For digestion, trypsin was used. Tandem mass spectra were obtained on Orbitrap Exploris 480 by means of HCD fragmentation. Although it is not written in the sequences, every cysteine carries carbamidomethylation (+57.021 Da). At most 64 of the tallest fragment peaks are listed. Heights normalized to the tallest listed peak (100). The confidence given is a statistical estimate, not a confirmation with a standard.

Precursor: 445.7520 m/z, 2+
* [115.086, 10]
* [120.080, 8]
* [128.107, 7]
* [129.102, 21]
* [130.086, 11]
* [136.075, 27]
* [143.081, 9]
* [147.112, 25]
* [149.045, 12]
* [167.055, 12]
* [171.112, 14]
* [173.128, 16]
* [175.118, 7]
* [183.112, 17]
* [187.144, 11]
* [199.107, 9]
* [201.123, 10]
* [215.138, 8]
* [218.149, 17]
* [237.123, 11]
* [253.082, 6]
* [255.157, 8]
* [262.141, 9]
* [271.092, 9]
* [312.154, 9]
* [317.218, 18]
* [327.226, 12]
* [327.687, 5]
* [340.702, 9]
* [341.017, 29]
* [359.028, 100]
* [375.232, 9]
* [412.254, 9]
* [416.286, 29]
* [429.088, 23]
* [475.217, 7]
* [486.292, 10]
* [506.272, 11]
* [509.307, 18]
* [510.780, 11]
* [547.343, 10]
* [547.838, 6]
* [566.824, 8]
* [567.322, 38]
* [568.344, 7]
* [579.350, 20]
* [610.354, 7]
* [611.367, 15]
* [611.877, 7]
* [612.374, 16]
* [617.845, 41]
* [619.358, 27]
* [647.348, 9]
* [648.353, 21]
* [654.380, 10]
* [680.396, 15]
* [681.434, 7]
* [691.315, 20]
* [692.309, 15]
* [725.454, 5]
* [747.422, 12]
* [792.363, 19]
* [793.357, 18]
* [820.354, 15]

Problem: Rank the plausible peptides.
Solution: (-17.03)-QVTYVVAK
How sure: secure, 99%
Competing matches: none close

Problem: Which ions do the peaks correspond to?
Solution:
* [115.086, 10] n/a
* [120.080, 8] n/a
* [128.107, 7] n/a
* [129.102, 21] y1-18
* [130.086, 11] y1-17
* [136.075, 27] imm. Y
* [143.081, 9] n/a
* [147.112, 25] y1
* [149.045, 12] n/a
* [167.055, 12] n/a
* [171.112, 14] n/a
* [173.128, 16] n/a
* [175.118, 7] n/a
* [183.112, 17] a2
* [187.144, 11] n/a
* [199.107, 9] n/a
* [201.123, 10] y2-17
* [215.138, 8] n/a
* [218.149, 17] y2
* [237.123, 11] n/a
* [253.082, 6] n/a
* [255.157, 8] n/a
* [262.141, 9] n/a
* [271.092, 9] n/a
* [312.154, 9] b3
* [317.218, 18] y3
* [327.226, 12] n/a
* [327.687, 5] n/a
* [340.702, 9] y6(2+)
* [341.017, 29] n/a
* [359.028, 100] n/a
* [375.232, 9] n/a
* [412.254, 9] n/a
* [416.286, 29] y4
* [429.088, 23] n/a
* [475.217, 7] b4
* [486.292, 10] n/a
* [506.272, 11] n/a
* [509.307, 18] n/a
* [510.780, 11] n/a
* [547.343, 10] n/a
* [547.838, 6] n/a
* [566.824, 8] n/a
* [567.322, 38] n/a
* [568.344, 7] n/a
* [579.350, 20] y5
* [610.354, 7] n/a
* [611.367, 15] n/a
* [611.877, 7] n/a
* [612.374, 16] n/a
* [617.845, 41] n/a
* [619.358, 27] n/a
* [647.348, 9] n/a
* [648.353, 21] n/a
* [654.380, 10] n/a
* [680.396, 15] y6
* [681.434, 7] n/a
* [691.315, 20] n/a
* [692.309, 15] n/a
* [725.454, 5] n/a
* [747.422, 12] n/a
* [792.363, 19] n/a
* [793.357, 18] n/a
* [820.354, 15] n/a

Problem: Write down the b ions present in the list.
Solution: b3 and b4.

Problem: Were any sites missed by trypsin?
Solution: No missed sites.

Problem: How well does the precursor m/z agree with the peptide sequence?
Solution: Error -1.7 ppm vs. calculated m/z 445.7527.